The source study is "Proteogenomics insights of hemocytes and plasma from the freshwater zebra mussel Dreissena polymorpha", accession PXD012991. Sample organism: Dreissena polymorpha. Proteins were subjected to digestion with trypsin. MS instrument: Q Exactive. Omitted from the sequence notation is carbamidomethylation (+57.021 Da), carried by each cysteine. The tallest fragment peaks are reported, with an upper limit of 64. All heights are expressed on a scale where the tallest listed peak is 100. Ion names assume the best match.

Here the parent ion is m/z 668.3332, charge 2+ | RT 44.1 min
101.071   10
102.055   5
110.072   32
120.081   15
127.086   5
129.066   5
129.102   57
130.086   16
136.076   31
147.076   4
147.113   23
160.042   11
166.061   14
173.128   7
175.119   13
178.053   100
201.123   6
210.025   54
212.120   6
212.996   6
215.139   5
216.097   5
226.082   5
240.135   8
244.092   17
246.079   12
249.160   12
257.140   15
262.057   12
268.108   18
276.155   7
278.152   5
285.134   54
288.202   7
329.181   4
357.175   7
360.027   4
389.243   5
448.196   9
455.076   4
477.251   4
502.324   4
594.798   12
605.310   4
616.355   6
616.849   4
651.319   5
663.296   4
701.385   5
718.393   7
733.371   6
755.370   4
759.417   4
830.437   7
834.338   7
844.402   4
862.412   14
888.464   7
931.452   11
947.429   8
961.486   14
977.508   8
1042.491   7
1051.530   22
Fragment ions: y1 +K = 147.113 | y2 +E = 276.155 | y3 +L = 389.243 | y4 +L = 502.324 | y6 +EQ = 759.417 | y7 +E = 888.464 | y8 +Y = 1051.530 | y9^2 +H = 594.798 | b2 +FH = 285.134 | b3 +Y = 448.196 | b6 +EEQ = 834.338 | b7 +L = 947.429 | y1-H2O = 129.102 | y1-NH3 = 130.086 | b8-H2O = 1042.491 | a2 = 257.140 | imm. Q = 101.071 | imm. E = 102.055 | imm. H = 110.072 | imm. F = 120.081 | imm. Y = 136.076
Ranked matches: {"FHYEEQLLEK": 0.99}
Elemental formula: C62H90N14O19
Mass error: +0.9 ppm
Intensity explained: 43%
Residues the ladder does not order: E5-Q6